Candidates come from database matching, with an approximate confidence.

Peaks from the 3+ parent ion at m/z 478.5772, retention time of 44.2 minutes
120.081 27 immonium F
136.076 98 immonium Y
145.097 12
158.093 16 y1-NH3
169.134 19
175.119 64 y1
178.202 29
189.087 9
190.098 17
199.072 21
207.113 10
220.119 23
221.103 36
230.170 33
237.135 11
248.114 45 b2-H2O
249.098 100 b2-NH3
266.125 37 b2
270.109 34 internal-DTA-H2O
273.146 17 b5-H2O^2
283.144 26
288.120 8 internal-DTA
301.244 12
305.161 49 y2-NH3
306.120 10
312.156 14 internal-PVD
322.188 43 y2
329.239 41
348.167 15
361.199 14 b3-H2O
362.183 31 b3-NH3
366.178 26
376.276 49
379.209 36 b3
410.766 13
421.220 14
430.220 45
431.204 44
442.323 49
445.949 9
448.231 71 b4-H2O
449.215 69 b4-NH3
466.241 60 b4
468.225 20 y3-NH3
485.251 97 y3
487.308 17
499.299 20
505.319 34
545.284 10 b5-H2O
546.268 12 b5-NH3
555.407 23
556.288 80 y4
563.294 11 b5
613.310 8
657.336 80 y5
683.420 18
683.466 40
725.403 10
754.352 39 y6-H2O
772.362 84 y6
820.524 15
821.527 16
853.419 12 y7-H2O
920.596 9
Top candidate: QHLSPVDTAYFR [high, 99%]
Modified residues: none; Formula: C65H96N18O19; Intensity explained: 62%; Cleavages seen: 10 of 11; Source protein: Alanine--glyoxylate aminotransferase 2, mitochondrial (Agxt2, Q3UEG6); Residues: 71-82; Species: Mus musculus; Order not fixed by the main ion series: Q1-H2

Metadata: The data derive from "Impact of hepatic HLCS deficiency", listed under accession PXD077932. Source species: Mus musculus. Conditions of this sample: run type: fraction series; material: liver; genotype: Hlcs floxed; time: 24 h fasted; tmt mix: eGFP-injected control and iCre-injected Hlcs liver knockout; fraction: 10. Proteins were proteolysed with trypsin. Tandem mass spectra were obtained on Orbitrap Fusion Lumos by means of HCD fragmentation.